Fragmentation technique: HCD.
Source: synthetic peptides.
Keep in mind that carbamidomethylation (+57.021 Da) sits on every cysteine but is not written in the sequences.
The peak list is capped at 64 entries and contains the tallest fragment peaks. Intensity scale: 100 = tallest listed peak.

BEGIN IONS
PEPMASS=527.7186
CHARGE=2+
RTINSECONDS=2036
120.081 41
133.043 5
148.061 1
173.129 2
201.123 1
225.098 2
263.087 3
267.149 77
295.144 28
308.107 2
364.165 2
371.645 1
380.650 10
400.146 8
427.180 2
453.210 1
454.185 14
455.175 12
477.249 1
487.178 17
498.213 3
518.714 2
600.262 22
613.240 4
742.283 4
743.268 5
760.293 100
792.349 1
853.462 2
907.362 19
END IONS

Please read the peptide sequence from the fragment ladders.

The precursor ion at m/z 527.7186 carries charge 2+, so its neutral mass is 1053.423 Da.

y series, read from the C-terminus, starting from water plus a proton (19.018):
y1 148.061: +129.043 = E
y2 263.087: +115.026 = D
y3 400.146: +137.059 = H
y4 487.178: +87.032 = S
y5 600.262: +113.084 = L/I
y6 760.293: +160.031 = C(+57.02)
Going from the last y ion to the whole peptide (MH+): 294.14 = possibly F + F

b ladder, read from the N-terminal end, beginning with a proton (1.007):
b2 295.144: +294.137 = possibly F + F
b3 455.175: +160.031 = C(+57.02)
b(n) 792.349: +337.174 = residues left unassigned
Step from the final b ion to the whole peptide (MH+ - H2O): 244.07 = a mass that would fit D + E, or M(+15.99) + P

Partial sequence: [294.137 Da]CLSHDE. Each L may be isoleucine.

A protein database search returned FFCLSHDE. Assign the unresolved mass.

294.137 Da is FF, whose residues add up to 294.137.
Total: 1053.423 Da calculated, 1053.423 Da from the precursor.

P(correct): 0.99
Peak identities:
120.08 → imm. F
133.04 → imm. C(cam)
148.06 → y1
173.13 → internal-LS-CO
201.12 → internal-LS
225.10 → internal-SH
263.09 → y2
267.15 → a2
295.14 → b2
308.11 → internal-FC
371.65 → y6-H2O++
380.65 → y6++
400.15 → y3
427.18 → a3
453.21 → internal-LSHD
455.18 → b3
487.18 → y4
498.21 → internal-CLSH
518.71 → precursor-H2O++
600.26 → y5
742.28 → y6-H2O
760.29 → y6
792.35 → b6